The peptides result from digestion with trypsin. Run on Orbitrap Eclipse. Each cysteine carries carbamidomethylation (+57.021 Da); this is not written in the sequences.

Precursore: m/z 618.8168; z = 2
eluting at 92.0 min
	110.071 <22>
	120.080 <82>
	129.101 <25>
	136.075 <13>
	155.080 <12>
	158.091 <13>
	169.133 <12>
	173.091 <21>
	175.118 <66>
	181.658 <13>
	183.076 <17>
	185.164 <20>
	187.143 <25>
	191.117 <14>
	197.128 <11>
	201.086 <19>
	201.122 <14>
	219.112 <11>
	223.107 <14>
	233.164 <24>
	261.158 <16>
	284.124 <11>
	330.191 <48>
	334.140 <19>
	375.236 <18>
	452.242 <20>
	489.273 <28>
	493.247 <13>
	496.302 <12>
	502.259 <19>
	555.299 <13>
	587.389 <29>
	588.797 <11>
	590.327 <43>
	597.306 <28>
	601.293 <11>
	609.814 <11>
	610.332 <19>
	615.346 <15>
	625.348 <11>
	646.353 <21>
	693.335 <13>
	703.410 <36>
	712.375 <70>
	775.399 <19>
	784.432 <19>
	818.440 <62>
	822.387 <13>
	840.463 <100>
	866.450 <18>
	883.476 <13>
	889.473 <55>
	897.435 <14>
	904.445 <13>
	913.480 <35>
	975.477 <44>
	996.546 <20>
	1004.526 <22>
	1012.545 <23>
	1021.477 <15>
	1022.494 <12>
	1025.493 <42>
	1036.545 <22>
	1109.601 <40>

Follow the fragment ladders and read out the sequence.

Precursor (2+) at m/z 618.8168: neutral mass 1235.619 Da.

y ions read from the C-terminal end; the starting point is water plus a proton (19.018):
y1 175.118: +156.100 = R
y3 375.236: +200.118 = a gap consistent with L/I + S, or T + V
y4 489.273: +114.037 = N
y5 590.327: +101.054 = T
y6 703.410: +113.083 = L/I
y7 818.440: +115.030 = D
y8 889.473: +71.033 = A
y9 1036.545: +147.072 = F
Going from the last y ion to the whole peptide (MH+): 200.08 = a gap consistent with A + E

Result: [200.08]FADLTN[200.118]R, incomplete where a mass is shown. Mass does not tell L from I, so L stands for either.

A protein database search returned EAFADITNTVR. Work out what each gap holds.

The gap of 200.08 is EA, calculated 200.080.
The gap of 200.118 is TV, calculated 200.116.
Whole peptide: calculated 1235.615 Da, measured 1235.619.

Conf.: 99%
Ion assignments: 175.118 -> y1, 375.236 -> y3, 489.273 -> y4, 590.327 -> y5, 703.410 -> y6, 818.440 -> y7, 889.473 -> y8, 1036.545 -> y9, 201.086 -> b2, 158.091 -> y1-NH3, 183.076 -> b2-H2O, 173.091 -> a2, 609.814 -> precursor-H2O 2+, 334.140 -> internal FAD, 120.080 -> immonium F